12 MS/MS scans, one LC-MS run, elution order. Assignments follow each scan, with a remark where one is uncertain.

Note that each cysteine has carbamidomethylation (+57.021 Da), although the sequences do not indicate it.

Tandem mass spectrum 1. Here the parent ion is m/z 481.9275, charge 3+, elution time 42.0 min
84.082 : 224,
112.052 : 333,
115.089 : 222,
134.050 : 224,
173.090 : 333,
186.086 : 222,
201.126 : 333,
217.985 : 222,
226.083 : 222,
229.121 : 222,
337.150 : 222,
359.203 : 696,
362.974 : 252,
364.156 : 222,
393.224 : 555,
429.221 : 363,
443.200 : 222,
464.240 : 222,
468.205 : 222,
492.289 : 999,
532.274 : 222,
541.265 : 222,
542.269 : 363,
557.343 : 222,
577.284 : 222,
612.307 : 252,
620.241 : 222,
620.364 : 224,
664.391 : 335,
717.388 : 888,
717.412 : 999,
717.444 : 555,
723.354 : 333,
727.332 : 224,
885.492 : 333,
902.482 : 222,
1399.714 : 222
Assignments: a_2 (201.13), b_2 (229.12), y_6²⁺ (359.20), y_3 (393.22), y_4 (492.29), y_6 (717.41), y_8 (902.48)
Candidate: VEAEIGQPQVAFR, probability 90%
Elemental formula: C64H102N18O20
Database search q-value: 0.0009
Protein: Elongation factor G (fusA, P56002)
Residues the ladder does not order: V1-E2, A3-I5, G6-Q7, P8-Q9, A11-R13

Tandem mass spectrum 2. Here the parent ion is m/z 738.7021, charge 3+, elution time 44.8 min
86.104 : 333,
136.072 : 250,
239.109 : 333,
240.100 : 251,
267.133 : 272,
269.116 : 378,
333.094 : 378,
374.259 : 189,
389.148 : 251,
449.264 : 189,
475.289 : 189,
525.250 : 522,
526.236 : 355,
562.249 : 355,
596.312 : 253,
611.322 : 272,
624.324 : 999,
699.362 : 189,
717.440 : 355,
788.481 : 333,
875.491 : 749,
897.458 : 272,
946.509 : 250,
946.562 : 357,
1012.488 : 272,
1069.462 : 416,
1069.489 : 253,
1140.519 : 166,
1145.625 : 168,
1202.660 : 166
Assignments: b_2 (239.11), y_5 (475.29), b_5 (525.25), b_10-H2O²⁺ (526.24), b_11-NH3²⁺ (562.25), b_6 (624.32), y_9 (875.49), y_10 (946.51), b_10 (1069.46), b_11 (1140.52), y_13 (1145.63), y_14 (1202.66)
Candidate: HTTNAVICDGAGAASALETGVAK, probability 90%
Elemental formula: C91H152N28O34S
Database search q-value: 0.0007
Protein: Fumarate reductase flavoprotein subunit (frdA, O06913)
Residues the ladder does not order: H1-T2, T3-A5, I7-D9, G12-A13, S15-E18, T19-K23

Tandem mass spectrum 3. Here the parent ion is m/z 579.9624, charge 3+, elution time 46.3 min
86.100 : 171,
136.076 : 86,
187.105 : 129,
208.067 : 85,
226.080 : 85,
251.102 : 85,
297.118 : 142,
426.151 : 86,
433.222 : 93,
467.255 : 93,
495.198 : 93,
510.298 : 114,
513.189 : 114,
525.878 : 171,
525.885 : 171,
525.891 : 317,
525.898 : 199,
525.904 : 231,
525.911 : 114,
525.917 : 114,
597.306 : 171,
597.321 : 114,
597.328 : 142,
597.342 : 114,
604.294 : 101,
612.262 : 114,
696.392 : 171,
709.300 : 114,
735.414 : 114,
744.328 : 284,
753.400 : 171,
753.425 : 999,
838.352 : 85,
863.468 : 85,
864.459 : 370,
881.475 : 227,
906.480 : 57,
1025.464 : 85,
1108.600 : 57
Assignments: Y immonium (136.08), b_2-H2O (226.08), int SY (251.10), b_3-H2O (297.12), y_4 (510.30), b_5-H2O (513.19), y_5 (597.32), b_6-H2O (612.26), y_6 (696.39), y_7-H2O (735.41), b_7 (744.33), y_7 (753.43), y_8-H2O (863.47), y_8-NH3 (864.46), y_8 (881.48), b_10-NH3 (1025.46), y_10 (1108.60)
Candidate: ENAESVNLQGVSYSLK, probability 90%
Elemental formula: C74H120N20O28
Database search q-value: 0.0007
Residues the ladder does not order: E1-V6, Y13-K16

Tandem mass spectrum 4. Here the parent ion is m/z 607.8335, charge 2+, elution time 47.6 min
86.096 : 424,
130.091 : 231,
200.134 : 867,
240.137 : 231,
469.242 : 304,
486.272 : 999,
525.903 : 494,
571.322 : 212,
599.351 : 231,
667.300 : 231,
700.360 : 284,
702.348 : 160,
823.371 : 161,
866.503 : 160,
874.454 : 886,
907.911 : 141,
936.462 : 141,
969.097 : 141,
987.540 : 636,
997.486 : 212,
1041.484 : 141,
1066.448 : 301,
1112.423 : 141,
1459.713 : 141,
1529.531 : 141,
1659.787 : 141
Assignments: L/I immonium (86.10), y_4-NH3 (469.24), y_4 (486.27), y_5 (599.35), y_8 (874.45), y_9 (987.54)
Candidate: NLIGSMLPNQK, probability 90%
Elemental formula: C52H91N15O16S
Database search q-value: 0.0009
Protein: HtrA (htrA, A0A5P6A791)
Residues the ladder does not order: N1-L2, G4-M6, P8-K11

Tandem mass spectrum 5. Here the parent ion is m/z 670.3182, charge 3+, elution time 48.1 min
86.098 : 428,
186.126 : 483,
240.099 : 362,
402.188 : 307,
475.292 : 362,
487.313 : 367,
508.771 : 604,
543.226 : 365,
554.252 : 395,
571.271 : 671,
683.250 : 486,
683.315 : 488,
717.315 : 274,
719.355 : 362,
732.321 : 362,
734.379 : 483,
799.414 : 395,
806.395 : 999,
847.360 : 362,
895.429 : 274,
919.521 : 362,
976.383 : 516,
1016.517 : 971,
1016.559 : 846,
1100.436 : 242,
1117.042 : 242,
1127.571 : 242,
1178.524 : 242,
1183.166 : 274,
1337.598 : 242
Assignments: L/I immonium (86.10), y_4 (475.29), y_9²⁺ (508.77), y_6 (719.36), y_7 (806.40), b_8-NH3 (847.36), y_10-H2O (1127.57)
Candidate: DGANTLEYEPLSDESLQK, probability 60%; alternatively other, probability 40%

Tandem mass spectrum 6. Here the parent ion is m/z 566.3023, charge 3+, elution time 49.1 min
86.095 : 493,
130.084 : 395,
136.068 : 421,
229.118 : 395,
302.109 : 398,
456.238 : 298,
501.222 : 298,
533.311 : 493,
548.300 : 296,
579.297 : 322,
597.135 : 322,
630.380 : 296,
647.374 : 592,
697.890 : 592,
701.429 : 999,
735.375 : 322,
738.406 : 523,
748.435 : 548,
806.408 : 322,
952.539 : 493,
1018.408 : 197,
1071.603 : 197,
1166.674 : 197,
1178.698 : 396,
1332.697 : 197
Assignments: L/I immonium (86.10), y_1-NH3 (130.08), int DI (229.12), y_10²⁺ (533.31), y_6 (630.38), y_12²⁺ (647.37), y_13²⁺ (697.89), y_7 (701.43), y_9 (952.54), y_11 (1178.70)
Candidate: SNTTDILNHAALDAIK, probability 90%
Elemental formula: C72H121N21O26
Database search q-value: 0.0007
Residues the ladder does not order: S1-T3, N8-H9, A11-K16

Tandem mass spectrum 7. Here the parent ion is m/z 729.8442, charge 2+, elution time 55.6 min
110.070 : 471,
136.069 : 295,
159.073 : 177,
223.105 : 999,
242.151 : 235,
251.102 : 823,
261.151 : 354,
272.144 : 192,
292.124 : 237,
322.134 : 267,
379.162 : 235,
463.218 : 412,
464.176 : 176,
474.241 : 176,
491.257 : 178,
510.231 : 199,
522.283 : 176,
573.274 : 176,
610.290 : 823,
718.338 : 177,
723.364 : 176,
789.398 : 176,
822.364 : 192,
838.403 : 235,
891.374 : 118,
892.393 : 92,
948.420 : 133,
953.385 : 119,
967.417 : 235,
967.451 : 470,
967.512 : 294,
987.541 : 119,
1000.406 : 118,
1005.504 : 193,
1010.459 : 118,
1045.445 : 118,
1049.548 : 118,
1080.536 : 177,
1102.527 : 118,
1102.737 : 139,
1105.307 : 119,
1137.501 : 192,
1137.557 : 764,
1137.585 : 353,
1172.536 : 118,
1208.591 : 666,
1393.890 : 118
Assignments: a_2 (223.11), int AGL (242.15), b_2 (251.10), y_2 (261.15), b_3 (322.13), b_4 (379.16), y_4 (463.22), b_5-H2O (474.24), y_5 (610.29), y_6 (723.36), y_7 (838.40), y_8 (967.45), y_9 (1080.54), y_10 (1137.56), y_11 (1208.59)
Candidate: SYAGLEDIFSDNK, probability 99%
Elemental formula: C64H95N15O24
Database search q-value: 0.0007
Residues the ladder does not order: S1-Y2, S10-D11, N12-K13

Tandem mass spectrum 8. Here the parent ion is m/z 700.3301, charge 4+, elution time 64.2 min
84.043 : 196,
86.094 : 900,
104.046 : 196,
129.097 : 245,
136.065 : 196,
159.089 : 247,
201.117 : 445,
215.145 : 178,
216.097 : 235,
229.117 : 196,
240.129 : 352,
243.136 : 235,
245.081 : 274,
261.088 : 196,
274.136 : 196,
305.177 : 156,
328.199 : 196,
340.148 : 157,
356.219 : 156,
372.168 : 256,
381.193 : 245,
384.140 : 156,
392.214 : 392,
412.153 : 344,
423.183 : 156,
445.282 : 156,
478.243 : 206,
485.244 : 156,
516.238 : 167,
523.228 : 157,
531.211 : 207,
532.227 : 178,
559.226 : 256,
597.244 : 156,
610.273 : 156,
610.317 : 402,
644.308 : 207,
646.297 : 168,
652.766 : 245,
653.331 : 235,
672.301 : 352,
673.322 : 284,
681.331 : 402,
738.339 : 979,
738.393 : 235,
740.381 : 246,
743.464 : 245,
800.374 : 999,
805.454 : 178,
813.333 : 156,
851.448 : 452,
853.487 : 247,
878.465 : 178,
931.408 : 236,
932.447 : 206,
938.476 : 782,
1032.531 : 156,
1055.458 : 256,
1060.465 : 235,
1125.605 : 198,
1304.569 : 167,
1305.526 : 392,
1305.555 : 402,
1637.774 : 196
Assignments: L/I immonium (86.09), y_3 (305.18), y_4 (392.21), y_13-H2O²⁺ (610.32), a_6 (644.31), b_11²⁺ (652.77), b_6 (672.30), y_7 (681.33), y_8 (738.34), b_7 (800.37), y_9 (851.45), b_8 (931.41), y_10 (938.48), b_9 (1060.47)
Candidate: CGGHFIQMEDEISGISVSLGASMSGTK, probability 90%
Elemental formula: C116H188N32O42S3
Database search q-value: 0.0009
Residues the ladder does not order: C1-I6, D10-E11, I12-V17, A21-M23, G25-K27

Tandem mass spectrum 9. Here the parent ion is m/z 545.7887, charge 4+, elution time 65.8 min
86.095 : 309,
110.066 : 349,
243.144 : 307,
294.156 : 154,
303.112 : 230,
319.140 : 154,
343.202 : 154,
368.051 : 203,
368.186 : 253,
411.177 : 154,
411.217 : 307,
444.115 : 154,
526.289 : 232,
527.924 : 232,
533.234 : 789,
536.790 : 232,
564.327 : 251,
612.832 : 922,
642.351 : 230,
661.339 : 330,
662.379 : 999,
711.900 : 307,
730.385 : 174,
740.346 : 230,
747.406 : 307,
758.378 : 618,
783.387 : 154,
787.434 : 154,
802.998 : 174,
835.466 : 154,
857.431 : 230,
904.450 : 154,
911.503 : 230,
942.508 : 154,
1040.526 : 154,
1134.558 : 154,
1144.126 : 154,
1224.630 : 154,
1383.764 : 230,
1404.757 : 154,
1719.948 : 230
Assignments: L/I immonium (86.10), b_4-H2O (411.22), y_4 (533.23), y_10²⁺ (612.83), y_5 (661.34), y_12²⁺ (711.90), b_7-H2O (740.35), y_13²⁺ (747.41), b_8 (857.43), y_8 (1040.53), y_10 (1224.63), y_12-H2O (1404.76)
Candidate: ESVLEEAVVALELHKPCEK, probability 90%
Elemental formula: C95H158N24O32S
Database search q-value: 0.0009
Protein: Probable cytosol aminopeptidase (pepA, A0AAE7DUG2)
Residues the ladder does not order: E1-E6, A10-L11, E12-H14, P16-K19

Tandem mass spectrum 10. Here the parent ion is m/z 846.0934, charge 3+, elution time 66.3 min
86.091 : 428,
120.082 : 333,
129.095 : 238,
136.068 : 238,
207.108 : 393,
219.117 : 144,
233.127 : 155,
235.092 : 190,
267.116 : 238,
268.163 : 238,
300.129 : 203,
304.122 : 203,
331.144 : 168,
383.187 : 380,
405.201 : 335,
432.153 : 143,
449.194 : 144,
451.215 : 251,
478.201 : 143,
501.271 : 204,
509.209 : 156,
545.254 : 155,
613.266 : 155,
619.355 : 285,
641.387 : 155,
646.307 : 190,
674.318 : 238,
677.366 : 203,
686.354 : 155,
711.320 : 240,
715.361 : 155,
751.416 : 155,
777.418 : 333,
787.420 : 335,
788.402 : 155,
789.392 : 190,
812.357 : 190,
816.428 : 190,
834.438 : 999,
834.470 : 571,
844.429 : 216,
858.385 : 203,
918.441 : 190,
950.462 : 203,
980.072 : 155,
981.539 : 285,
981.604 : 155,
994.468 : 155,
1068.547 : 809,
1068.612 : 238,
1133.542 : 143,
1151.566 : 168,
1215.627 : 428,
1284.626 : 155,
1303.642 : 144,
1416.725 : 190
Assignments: F immonium (120.08), b_3 (268.16), y_4-NH3 (501.27), y_5 (619.36), y_7 (777.42), y_22³⁺ (789.39), y_8-H2O (816.43), y_8 (834.44), b_9 (844.43), y_10 (1068.55), y_11 (1215.63), y_12-H2O (1284.63), b_13-H2O (1303.64)
Candidate: GIPVGESGFIYNSFSFGGTTLTER, probability 90%
Elemental formula: C115H170N28O37
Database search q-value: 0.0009
Residues the ladder does not order: G1-I2, V4-F9, I10-S13, S15-F16, G18-T19, T20-R24

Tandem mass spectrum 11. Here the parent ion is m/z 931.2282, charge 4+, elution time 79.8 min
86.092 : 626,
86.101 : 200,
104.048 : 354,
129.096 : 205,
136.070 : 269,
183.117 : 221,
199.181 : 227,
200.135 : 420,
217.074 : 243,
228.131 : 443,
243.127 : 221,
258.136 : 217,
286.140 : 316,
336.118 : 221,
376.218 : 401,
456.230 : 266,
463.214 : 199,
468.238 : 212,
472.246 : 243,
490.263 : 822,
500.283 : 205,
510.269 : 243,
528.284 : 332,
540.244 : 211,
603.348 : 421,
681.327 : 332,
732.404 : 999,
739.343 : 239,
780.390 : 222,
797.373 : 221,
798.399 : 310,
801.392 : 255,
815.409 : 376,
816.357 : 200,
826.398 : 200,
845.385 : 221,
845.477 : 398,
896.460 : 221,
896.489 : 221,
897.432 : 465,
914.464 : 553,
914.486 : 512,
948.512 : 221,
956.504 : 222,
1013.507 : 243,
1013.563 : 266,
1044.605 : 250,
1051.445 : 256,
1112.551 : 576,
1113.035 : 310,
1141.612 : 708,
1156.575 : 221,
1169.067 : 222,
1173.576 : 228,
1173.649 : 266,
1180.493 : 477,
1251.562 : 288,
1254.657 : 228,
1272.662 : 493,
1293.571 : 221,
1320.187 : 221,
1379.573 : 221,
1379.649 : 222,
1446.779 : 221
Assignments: b_3 (228.13), int IGD (286.14), int GDY (336.12), y_3 (376.22), y_4-H2O (472.25), y_4 (490.26), a_6 (500.28), b_6-H2O (510.27), b_6 (528.28), y_5 (603.35), b_9-H2O (797.37), y_7 (845.48), b_10-H2O (896.46), b_10-NH3 (897.43), b_10 (914.46), y_8-NH3 (956.50), y_10-NH3 (1156.58), y_20²⁺ (1169.07)
Candidate: LGGNSVSEAVVAGMIIGDYFASHCLEAQIEINTQK, probability 90%
Elemental formula: C161H257N43O54S2
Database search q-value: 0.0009
Protein: Fumarate reductase flavoprotein subunit (frdA, O06913)
Residues the ladder does not order: L1-G3, N4-V6, S7-V10, V11-I15, I16-Q28, I29-E30, T33-K35

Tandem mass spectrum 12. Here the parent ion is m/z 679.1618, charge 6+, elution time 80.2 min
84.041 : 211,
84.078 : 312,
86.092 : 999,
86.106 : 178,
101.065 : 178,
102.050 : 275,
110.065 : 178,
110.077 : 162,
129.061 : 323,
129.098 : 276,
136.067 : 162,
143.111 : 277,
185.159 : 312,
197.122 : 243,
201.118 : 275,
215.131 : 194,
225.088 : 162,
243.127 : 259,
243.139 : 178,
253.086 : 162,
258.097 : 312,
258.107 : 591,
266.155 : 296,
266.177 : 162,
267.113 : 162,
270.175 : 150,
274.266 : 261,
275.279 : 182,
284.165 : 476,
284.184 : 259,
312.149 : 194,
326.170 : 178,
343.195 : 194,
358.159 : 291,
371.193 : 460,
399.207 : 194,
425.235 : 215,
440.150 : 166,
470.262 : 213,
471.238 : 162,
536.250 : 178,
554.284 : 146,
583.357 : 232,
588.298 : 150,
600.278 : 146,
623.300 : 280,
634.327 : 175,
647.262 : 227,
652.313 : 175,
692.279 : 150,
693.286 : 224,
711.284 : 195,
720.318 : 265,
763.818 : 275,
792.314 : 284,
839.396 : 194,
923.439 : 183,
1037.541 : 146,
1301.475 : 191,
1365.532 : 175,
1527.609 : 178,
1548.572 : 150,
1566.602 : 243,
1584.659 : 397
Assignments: b_3 (258.11), y_5²⁺ (312.15), a_4 (343.20), int LED (358.16), b_4 (371.19), y_3 (399.21), int EYM[Oxidation] (440.15), b_5 (470.26), y_4 (536.25), y_5 (623.30), y_12-H2O²⁺ (711.28), y_6-NH3 (720.32), y_14²⁺ (792.31), y_11-NH3 (1365.53), y_14-NH3 (1566.60)
Candidate: GAEIVLDGVEYM[Oxidation]VLELEDILGIVGSGSCCHTNSHDHK, probability 60%; alternatively other, probability 40%

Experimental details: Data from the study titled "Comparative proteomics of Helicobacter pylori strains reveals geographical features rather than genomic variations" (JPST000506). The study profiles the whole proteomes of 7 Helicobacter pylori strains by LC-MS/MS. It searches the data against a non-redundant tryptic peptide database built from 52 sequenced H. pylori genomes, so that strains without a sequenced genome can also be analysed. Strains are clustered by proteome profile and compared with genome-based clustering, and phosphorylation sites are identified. Recorded for this sample: organism: Helicobacter pylori. The proteins were cleaved with trypsin.